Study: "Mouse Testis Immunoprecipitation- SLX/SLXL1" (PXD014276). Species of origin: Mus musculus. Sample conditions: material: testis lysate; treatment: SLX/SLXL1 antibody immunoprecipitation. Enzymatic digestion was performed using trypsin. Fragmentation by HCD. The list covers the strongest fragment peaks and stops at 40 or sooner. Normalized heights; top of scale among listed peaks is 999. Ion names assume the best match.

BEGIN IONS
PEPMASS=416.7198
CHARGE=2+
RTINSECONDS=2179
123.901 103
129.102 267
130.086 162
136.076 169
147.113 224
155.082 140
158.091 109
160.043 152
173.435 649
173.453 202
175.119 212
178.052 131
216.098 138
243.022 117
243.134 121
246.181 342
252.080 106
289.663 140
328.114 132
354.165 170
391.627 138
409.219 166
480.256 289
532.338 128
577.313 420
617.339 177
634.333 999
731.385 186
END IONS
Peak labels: {"y1": 175.12, "y3": 409.22, "y4": 480.26, "y5": 577.31, "y6": 634.33, "y7": 731.39, "y1-NH3": 158.09, "internal PG": 155.08, "Y immonium": 136.08}
Possible sequences:
- TPGPAAYR (confidence 99%)
Chemical formula: C37H57N11O11; Cleavages seen: 6 of 7; Protein: Ciliary microtubule associated protein 1A (Cimap1a, Q920N1); Location: 179-186; Order not shown by the fragments: A6-Y7